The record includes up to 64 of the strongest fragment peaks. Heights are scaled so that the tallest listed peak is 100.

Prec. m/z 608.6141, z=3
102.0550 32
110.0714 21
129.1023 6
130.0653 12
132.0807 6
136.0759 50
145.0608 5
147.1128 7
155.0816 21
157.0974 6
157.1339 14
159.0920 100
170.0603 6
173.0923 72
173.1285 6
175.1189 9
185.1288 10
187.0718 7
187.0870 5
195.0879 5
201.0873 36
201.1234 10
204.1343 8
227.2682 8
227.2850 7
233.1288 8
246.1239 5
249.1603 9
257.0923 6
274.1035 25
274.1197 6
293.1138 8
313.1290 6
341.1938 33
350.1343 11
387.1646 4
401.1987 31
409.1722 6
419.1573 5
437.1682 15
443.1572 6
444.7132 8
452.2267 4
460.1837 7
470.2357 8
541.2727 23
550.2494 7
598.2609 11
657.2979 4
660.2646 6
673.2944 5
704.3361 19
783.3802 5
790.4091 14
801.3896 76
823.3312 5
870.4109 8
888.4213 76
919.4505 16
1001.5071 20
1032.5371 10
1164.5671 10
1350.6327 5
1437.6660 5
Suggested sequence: AEWSGEYISPYAEHGK
Confidence: 0.99
Formula: C83H114N20O27 | Calculated mass: 1822.8162 Da | Mass error: +2.3 ppm | Intensity explained: 79% | Cleavages seen: 13 of 15 | Observed mass: 1822.820 Da
Identified fragments:
  147.1128 y1 +K
  204.1343 y2 +G
  341.1938 y3 +H
  470.2357 y4 +E
  541.2727 y5 +A
  704.3361 y6 +Y
  801.3896 y7 +P
  401.1987 y7 2+
  888.4213 y8 +S
  444.7132 y8 2+
  1001.5071 y9 +I
  1164.5671 y10 +Y
  1350.6327 y12 +GE
  1437.6660 y13 +S
  201.0873 b2 +AE
  387.1646 b3 +W
  660.2646 b6 +SGE
  823.3312 b7 +Y
  129.1023 y1-H2O
  452.2267 y4-H2O
  783.3802 y7-H2O
  870.4109 y8-H2O
  173.0923 a2
  145.0608 int(SG)
  173.1285 int(IS-CO)
  187.0718 int(GE)
  195.0879 int(HG)
  201.1234 int(IS)
  246.1239 int(WS-CO)
  274.1035 int(SGE)
  274.1197 int(WS)
  293.1138 int(EY)
  350.1343 int(GEY)
  437.1682 int(SGEY)
  460.1837 int(EWSG)
  598.2609 int(PYAEH)
  102.0550 immonium E
  110.0714 immonium H
  136.0759 immonium Y
  159.0920 immonium W

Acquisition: The protease used was trypsin. Which fragmentation method? HCD.